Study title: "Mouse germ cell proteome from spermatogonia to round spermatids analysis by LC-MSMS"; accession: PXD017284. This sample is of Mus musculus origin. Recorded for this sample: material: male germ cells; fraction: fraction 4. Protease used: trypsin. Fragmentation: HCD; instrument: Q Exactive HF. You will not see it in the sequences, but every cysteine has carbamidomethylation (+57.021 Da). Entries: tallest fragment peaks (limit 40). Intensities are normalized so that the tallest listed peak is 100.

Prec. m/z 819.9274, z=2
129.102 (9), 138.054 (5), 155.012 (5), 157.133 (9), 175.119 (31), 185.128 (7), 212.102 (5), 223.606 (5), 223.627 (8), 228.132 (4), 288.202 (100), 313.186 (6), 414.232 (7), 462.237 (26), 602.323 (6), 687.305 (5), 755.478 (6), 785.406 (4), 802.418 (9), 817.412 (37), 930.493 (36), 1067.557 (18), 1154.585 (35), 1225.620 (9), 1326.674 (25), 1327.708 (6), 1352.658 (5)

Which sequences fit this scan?
ALQTASHLSQQADLR (99%)

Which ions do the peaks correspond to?
175.119 [y1], 288.202 [y2], 602.323 [y5], 817.412 [y7], 930.493 [y8], 1067.557 [y9], 1154.585 [y10], 1225.620 [y11], 1326.674 [y12], 185.128 [b2], 313.186 [b3], 414.232 [b4], 157.133 [a2]

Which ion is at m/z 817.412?
It is y7 at m/z 817.412: the last 7 residues (SQQADLR), charge 1+.

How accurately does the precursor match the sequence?
Calculated m/z 819.9315 implies an error of -5.1 ppm.